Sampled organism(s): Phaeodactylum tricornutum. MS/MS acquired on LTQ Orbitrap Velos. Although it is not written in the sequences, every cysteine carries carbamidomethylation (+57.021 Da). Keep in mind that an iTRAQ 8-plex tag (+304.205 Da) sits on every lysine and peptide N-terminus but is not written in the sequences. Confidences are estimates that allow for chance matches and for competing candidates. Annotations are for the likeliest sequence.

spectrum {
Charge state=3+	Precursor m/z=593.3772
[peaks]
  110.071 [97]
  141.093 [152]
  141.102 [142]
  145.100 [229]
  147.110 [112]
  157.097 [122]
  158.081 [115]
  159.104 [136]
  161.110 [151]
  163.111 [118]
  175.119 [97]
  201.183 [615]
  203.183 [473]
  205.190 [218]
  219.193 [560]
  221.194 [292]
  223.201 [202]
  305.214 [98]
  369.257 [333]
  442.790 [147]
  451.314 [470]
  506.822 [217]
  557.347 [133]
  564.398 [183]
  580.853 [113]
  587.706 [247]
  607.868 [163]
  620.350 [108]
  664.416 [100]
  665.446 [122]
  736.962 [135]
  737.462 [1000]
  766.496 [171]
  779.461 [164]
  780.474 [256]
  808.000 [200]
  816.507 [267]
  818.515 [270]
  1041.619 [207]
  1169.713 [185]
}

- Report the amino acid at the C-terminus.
  Residue: lysine (K).

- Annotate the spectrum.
  451.314 y1, 564.398 y2, 665.446 y3, 766.496 y4, 1041.619 y6, 369.257 b1++, 442.790 b2++, 506.822 b3++, 557.347 b4++, 607.868 b5++, 664.416 b6++, 587.706 precursor-NH3+++, 305.214 intact tag

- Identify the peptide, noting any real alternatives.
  {"KFQTTLK": 0.99}

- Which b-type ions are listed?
  b1, b2, b3, b4, b5 and b6.

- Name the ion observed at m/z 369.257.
  The ion b1++ gives the peak at m/z 369.257; it corresponds to the first residue (K), charge 2+.